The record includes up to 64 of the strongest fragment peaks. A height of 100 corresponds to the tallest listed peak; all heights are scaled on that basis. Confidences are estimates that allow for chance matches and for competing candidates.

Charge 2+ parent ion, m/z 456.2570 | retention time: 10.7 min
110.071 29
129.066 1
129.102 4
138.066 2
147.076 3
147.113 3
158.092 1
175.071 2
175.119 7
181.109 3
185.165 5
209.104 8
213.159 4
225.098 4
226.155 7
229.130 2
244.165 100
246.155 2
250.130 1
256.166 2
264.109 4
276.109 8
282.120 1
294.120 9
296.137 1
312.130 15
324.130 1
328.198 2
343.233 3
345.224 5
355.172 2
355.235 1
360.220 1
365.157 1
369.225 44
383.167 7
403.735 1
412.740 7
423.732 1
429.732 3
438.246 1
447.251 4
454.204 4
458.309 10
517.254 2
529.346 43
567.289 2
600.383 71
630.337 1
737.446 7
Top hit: SSHAALVAR
Estimated confidence: 99%
PTMs: none
Elemental formula: C38H66N14O12
Theoretical neutral mass: 910.4985 Da
Matched intensity: 68%
Backbone bonds with an ion: 8 of 8
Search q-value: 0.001
Taxon: Akkermansia muciniphila
Residues the ladder does not order: none
Explained peaks: 110.071 (imm(H)), 147.076 (a(2)), 158.092 (y(1)-NH3), 175.071 (b(2)), 175.119 (y(1)), 181.109 (internal HA-CO), 185.165 (internal LV-CO), 209.104 (internal HA), 213.159 (internal LV), 225.098 (internal SH), 229.130 (y(2)-NH3), 246.155 (y(2)), 256.166 (internal AAL), 294.120 (b(3)-H2O), 296.137 (internal SHA), 312.130 (b(3)), 328.198 (y(3)-NH3), 345.224 (y(3)), 355.172 (a(4)), 355.235 (internal AALV), 365.157 (b(4)-H2O), 369.225 (y(7) 2+), 383.167 (b(4)), 403.735 (y(8)-H2O 2+), 412.740 (y(8) 2+), 447.251 (p-H2O 2+), 454.204 (b(5)), 458.309 (y(4)), 529.346 (y(5)), 567.289 (b(6)), 600.383 (y(6)), 737.446 (y(7))

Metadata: Species sampled: Akkermansia muciniphila ATCC BAA-835. Recorded for this sample: strain: MucT (ATCC BAA-835); material: cells; medium: basal medium; treatment: vehicle control; time: 12 h. Proteolytic enzyme: trypsin. Spectra were recorded on Orbitrap Exploris 480 using HCD fragmentation.